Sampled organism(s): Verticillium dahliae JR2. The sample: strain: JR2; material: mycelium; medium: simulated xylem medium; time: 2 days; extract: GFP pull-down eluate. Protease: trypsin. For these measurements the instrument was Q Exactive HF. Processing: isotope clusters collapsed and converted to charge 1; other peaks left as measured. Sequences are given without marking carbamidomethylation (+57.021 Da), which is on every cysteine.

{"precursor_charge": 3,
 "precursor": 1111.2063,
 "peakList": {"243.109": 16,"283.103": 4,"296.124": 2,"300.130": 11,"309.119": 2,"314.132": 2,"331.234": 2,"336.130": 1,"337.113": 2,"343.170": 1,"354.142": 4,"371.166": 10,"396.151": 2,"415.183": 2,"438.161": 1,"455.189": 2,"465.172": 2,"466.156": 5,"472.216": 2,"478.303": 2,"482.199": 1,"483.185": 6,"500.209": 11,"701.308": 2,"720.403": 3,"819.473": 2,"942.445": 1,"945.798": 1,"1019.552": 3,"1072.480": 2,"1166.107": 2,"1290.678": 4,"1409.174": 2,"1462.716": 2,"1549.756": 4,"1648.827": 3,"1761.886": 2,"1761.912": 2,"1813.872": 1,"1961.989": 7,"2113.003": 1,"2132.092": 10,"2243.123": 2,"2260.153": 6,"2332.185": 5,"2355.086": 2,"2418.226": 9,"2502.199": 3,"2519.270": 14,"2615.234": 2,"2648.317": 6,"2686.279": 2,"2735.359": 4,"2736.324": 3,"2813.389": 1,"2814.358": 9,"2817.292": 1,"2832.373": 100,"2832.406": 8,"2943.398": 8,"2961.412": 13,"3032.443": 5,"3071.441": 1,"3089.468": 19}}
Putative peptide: NQGAEPSETSAQGIAEIVSGDRDAEVNQFLAK, probability 99%
PTMs: none | Calculated mass: 3330.5964 Da | Mass error: +0.2 ppm | Source protein: Short chain dehydrogenase (BJF96_g10302, A0AA45AH17) | Organism: Verticillium dahliae | Termini: one end was not made by the enzyme | Order not fixed by the main ion series: N1-Q2, G13-I14, A15-E16, G20-D21, R22-D23, A24-E25, N27-Q28, L30-K32
Interpreted peaks:
243.109 → b2
283.103 → b3-NH3
296.124 → internal EPS-H2O
300.130 → b3
314.132 → internal EPS
331.234 → y3
343.170 → a4
354.142 → b4-NH3
371.166 → b4
415.183 → internal PSET
472.216 → a5
478.303 → y4
482.199 → b5-H2O
483.185 → b5-NH3
500.209 → b5
720.403 → y6
819.473 → y7
1019.552 → y9
1166.107 → y22^2
1290.678 → y11
1462.716 → y13
1549.756 → y14
1648.827 → y15
1761.912 → y16
1961.989 → y18
2132.092 → y20
2243.123 → y21-NH3
2260.153 → y21
2418.226 → y23
2519.270 → y24
2648.317 → y25
2735.359 → y26
2832.406 → y27